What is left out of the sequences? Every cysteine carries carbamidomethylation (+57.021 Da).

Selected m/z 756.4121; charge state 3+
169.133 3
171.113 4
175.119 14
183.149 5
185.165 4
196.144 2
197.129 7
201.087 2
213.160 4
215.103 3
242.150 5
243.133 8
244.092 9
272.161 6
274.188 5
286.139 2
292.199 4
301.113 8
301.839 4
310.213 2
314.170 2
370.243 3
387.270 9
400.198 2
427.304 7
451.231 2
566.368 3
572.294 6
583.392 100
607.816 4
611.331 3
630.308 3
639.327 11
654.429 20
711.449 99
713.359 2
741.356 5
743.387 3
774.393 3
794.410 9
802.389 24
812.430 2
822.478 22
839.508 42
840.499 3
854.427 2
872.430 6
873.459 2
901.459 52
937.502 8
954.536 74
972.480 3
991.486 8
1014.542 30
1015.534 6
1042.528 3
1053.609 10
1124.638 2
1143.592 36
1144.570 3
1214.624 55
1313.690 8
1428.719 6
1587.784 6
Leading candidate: TGIMVHYVIEAVDQGAPVLVR
Assignment confidence: 0.99
Lower-ranked matches: -
PTMs: none; Elemental formula: C102H167N27O29S; Error: +0.0 ppm; Cleavages seen: 15 of 20; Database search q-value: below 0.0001; Species: Sordaria macrospora
Peak assignments:
583.39: y5
711.45: y7
954.54: y9
1214.62: b11
901.46: b8
839.51: y8
1143.59: b10
1014.54: b9
802.39: b7
822.48: y8-NH3
654.43: y6
175.12: y1
639.33: b6
1053.61: y10
387.27: y3
244.09: internal DQ
301.11: internal DQG
1313.69: b12
937.50: y9-NH3
243.13: internal IE
197.13: internal PV
1428.72: b13
572.29: b10^2+
272.16: b3
274.19: y2
185.17: internal VI-CO
213.16: internal VI
171.11: internal GI
607.82: b11^2+
292.20: y5^2+
215.10: internal VD
370.24: y3-NH3
566.37: y5-NH3
611.33: a6
169.13: internal PV-CO
774.39: a7
310.21: internal PVL
873.46: a8
314.17: internal IEA
201.09: internal EA
1124.64: y11
400.20: internal VHY
286.14: internal AVD
451.23: b8^2+

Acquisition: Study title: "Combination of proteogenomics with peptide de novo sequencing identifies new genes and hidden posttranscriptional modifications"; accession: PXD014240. The sample is from Sordaria macrospora. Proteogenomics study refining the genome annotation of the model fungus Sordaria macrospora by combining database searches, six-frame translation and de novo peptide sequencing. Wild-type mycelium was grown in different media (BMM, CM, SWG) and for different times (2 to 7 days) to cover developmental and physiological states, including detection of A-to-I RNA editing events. Sample details: strain: R19027 (wild type); genotype: wild type; genome: PRJNA391581; material: mycelium; time: 7 days; medium: BMM liquid medium; method: trypsin digestion, pH 8. The protease used was trypsin.